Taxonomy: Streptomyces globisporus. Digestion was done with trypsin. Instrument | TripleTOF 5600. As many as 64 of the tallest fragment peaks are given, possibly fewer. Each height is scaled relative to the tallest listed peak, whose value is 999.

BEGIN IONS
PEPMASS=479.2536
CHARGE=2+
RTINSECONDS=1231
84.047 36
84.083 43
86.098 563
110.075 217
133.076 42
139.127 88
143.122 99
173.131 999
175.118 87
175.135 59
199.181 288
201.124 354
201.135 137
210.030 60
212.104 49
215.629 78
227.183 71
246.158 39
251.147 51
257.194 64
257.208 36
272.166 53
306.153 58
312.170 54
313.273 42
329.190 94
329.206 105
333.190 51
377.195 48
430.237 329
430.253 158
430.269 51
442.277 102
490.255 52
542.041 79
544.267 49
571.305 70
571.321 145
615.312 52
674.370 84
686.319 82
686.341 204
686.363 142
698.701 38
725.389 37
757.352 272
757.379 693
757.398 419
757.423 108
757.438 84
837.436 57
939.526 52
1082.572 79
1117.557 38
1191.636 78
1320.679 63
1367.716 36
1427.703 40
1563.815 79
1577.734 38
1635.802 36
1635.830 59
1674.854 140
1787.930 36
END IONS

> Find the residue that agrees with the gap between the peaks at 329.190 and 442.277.
The separation is 113.087, consistent with leucine or isoleucine (L/I) at residue mass 113.084.

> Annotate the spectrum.
86.098 is L/I immonium; 173.131 is a2; 175.118 is y1; 201.124 is b2; 312.170 is y3-NH3; 329.190 is y3; 442.277 is y4; 571.321 is y5; 686.341 is b7; 757.379 is y7

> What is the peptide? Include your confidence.
SLADELGPR [99%]

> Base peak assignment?
Peak at m/z 173.131, assigned a2: the first 2 residues (SL), charge 1+, minus CO.

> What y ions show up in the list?
y1, y3, y4, y5 and y7.

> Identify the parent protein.
Oxidoreductase, short-chain dehydrogenase/reductase family (SGL43_04735, A0ABN8VA50), residues 164 to 172; the same sequence is also encoded elsewhere (other genes: 1).